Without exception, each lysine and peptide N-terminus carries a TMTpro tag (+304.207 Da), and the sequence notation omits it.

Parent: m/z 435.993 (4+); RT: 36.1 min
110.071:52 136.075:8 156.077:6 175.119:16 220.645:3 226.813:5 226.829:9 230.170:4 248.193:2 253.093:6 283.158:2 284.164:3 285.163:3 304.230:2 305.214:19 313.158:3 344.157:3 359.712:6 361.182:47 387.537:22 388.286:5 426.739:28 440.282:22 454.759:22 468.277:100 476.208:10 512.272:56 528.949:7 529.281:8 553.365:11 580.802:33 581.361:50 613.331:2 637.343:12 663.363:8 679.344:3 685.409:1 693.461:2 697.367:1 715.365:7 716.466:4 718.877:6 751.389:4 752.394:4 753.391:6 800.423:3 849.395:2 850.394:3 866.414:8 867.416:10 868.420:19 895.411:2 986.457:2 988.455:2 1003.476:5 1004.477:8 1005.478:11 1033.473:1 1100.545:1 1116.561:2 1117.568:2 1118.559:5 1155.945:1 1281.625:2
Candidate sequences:
1. YIHDKDGER | 0.99
Theoretical neutral mass: 1739.9452 Da | Matched intensity: 70% | Backbone bonds with an ion: 7 of 8 | Protein: Fido domain-containing protein (Bd2033, Q6MLH7) | Position in protein: 502-510 | Species: Bdellovibrio bacteriovorus | Observed mass: 1739.943 Da
Labelled peaks:
ion	m/z
imm. H	110.071
imm. Y	136.075
y1	175.119
int. HD	253.093
cleaved tag	305.214
y3-NH3	344.157
b3²⁺	359.712
y3	361.182
y7³⁺	387.537
a1	440.282
y5²⁺	454.759
b1	468.277
y4	476.208
y6²⁺	512.272
a2	553.365
y7²⁺	580.802
b2	581.361
y8²⁺	637.343
int. DKD	663.363
int. HDKD	800.423

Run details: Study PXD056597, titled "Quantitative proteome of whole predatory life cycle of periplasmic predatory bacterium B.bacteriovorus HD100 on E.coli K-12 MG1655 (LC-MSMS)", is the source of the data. The sample was obtained from Bdellovibrio bacteriovorus HD100. Recorded for this sample: strain: HD100 and K-12 MG1655; material: cell pellet; genotype: wild type; medium: Ca/HEPES buffer. Peptides were produced with trypsin as the protease. Tandem mass spectra were obtained on Orbitrap Fusion Lumos.